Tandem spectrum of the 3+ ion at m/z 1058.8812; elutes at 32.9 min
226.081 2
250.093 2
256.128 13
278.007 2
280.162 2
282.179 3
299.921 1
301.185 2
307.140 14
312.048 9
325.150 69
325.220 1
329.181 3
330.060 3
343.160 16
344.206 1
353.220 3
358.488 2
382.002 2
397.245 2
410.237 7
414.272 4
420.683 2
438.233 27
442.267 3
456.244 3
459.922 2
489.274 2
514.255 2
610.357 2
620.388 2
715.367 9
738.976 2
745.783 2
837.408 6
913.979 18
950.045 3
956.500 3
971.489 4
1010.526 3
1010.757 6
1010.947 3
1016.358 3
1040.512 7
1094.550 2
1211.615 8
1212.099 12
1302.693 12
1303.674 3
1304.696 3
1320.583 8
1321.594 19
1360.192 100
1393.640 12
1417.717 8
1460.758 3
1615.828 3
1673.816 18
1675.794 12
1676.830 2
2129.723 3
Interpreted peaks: b2 = 256.13; int. ALP = 282.18; b3-18 = 325.15; int. QSI = 329.18; b3 = 343.16; b4-18 = 438.23; b4 = 456.24; y4 = 489.27; y6 = 715.37; y17(2+) = 913.98; y9 = 956.50; y18(2+) = 971.49; y20(2+) = 1094.55; y22(2+) = 1211.62; y12 = 1302.69; y25(2+) = 1360.19; y13 = 1417.72
Putative IDs:
#1 (+27.99)-VQSIPTVYAFVDGRPVDAFQGALPESQVR: 0.40
Observed mass: 3173.622 Da

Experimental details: The sample was sourced from Caulobacter vibrioides NA1000. The sample: strain: NA1000; material: cells; genotype: wild type; time: exponential phase; medium: PYE; extract: SCX fraction, IMAC phosphopeptide enrichment. Digestion was done with trypsin. Spectra were recorded on Q Exactive using HCD fragmentation.